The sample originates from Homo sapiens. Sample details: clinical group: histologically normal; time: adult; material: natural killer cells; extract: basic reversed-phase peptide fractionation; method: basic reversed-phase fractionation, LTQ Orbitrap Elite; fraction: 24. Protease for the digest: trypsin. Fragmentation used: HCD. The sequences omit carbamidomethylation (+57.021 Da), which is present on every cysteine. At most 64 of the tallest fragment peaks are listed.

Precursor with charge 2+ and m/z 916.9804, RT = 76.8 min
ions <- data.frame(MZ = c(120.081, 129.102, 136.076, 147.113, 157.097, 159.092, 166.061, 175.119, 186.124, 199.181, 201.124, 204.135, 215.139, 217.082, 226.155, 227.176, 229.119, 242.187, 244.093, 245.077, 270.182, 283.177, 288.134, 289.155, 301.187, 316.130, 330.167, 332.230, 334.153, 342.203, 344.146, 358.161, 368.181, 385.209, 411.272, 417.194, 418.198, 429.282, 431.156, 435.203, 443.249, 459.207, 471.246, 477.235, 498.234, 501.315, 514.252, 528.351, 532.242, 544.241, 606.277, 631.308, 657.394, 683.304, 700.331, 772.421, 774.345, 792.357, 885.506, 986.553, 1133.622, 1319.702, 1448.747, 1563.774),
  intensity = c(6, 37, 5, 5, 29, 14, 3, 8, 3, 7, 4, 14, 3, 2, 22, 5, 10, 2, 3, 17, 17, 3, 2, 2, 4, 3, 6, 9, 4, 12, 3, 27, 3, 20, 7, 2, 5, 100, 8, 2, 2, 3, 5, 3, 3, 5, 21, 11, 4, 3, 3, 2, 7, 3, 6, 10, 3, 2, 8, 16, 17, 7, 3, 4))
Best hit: [Carbamyl]-LLDEWFTLDEVPKGK, 0.99
Mods: carbamylation on the N-terminus; Theoretical neutral mass: 1831.9356 Da; Error: +5.8 ppm; Backbone bonds with an ion: 14 of 14; Protein match: Extended synaptotagmin-2 (ESYT2, A0FGR8)
Ion assignments: imm F = 120.081, a1 = 129.102, y1 = 147.113, b1 = 157.097, imm W = 159.092, y2-H2O = 186.124, internal LD-CO = 201.124, y2 = 204.135, internal TL = 215.139, internal DE-CO = 217.082, internal PK = 226.155, internal LD = 229.119, a2 = 242.187, internal DE = 245.077, b2 = 270.182, internal PKG = 283.177, internal EW-CO = 288.134, internal EW = 316.130, internal TLD = 330.167, y3 = 332.230, internal WF = 334.153, internal DEV = 344.146, internal LDE = 358.161, b3 = 385.209, y4-H2O = 411.272, internal WFT-H2O = 417.194, y4 = 429.282, internal DEW = 431.156, internal WFT = 435.203, internal TLDE = 459.207, internal FTLD = 477.235, b4 = 514.252, y5 = 528.351, internal LDEW = 544.241, y6 = 657.394, b5 = 700.331, y7 = 772.421, y8 = 885.506, y9 = 986.553, y10 = 1133.622, y11 = 1319.702, y12 = 1448.747, y13 = 1563.774